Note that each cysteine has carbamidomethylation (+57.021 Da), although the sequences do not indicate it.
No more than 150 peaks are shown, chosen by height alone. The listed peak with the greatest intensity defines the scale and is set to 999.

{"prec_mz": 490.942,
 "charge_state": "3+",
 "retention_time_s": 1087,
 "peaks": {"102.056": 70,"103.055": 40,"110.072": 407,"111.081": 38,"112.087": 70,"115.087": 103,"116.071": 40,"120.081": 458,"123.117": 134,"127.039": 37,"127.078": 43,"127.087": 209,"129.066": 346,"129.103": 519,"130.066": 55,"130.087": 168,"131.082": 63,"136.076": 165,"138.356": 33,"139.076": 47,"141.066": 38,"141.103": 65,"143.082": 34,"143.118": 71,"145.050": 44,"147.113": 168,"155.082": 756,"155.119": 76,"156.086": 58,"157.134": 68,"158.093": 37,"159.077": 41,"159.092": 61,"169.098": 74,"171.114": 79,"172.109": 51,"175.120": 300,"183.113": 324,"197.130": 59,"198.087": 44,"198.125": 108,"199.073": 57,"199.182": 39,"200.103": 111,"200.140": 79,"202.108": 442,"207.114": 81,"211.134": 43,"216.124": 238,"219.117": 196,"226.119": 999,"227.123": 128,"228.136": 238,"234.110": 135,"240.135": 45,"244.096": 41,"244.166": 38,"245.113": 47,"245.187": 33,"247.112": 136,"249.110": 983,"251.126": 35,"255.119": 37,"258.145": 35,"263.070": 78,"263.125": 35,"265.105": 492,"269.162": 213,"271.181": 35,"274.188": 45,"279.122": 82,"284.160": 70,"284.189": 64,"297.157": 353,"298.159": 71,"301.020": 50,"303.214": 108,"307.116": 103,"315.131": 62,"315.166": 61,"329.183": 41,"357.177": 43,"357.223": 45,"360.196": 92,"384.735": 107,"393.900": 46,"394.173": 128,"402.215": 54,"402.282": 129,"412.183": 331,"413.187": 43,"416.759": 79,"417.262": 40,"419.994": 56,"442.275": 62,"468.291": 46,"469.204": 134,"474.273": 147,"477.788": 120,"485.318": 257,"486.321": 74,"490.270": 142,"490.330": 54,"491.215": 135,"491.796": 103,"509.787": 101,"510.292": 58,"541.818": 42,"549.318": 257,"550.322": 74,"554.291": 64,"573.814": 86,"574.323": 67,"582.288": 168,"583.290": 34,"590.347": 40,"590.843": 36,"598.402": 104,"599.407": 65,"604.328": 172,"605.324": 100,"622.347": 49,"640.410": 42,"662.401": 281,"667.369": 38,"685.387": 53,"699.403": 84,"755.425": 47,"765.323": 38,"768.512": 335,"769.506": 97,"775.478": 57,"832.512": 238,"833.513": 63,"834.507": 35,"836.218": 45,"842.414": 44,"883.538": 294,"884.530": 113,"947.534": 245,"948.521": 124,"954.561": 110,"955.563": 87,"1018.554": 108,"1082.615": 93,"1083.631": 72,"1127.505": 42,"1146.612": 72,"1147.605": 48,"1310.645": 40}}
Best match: GAVPGAAN(deam)GLIM(ox)VRK [99%]
Mods: deamidation on N8 and oxidation on M12
Matched intensity: 28%
Bonds covered: 12 of 14
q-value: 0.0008
Protein match: Large ribosomal subunit protein uL3 (rplC, A0A0K2G9U3)
Position in protein: 188-202
Species: Nitrospira moscoviensis
Observed mass: 1469.804 Da
Matched peaks: 129.103 y1-H2O; 129.066 b2; 768.512 y7-CH4SO; 883.538 y8-CH4SO; 662.401 y5; 549.318 y4; 485.318 y4-CH4SO; 947.534 y8; 228.136 b3; 832.512 y7; 130.087 y1-NH3; 147.113 y1; 474.273 y8 2+; 402.282 y3; 477.788 y9-CH4SO 2+; 303.214 y2; 1018.554 y9; 598.402 y5-CH4SO; 509.787 y9 2+; 573.814 y11 2+; 200.140 a3; 416.759 y7 2+; 550.322 y4 M+1; 486.321 y4-CH4SO M+1; 1146.612 y11; 112.087 immonium R-NH3; 599.407 y5-CH4SO M+1; 833.513 y7 M+1; 442.275 y8-CH4SO 2+; 510.292 y9 2+ M+1; 775.478 y6; 622.347 y12 2+; 1147.605 y11 M+1; 541.818 y11-CH4SO 2+; 590.347 y12-CH4SO 2+; 417.262 y7 2+ M+1

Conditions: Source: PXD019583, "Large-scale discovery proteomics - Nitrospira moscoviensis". Organism(s): Nitrospira moscoviensis. The sample: strain: M-1; genome: NZ_CP011801.1; material: cells; medium: NOB mineral salts medium with nitrite; setting: membrane bioreactor, steady state; extract: membrane protein fraction (DDM solubilised). The digesting enzyme was trypsin. The peptides were measured on Q Exactive.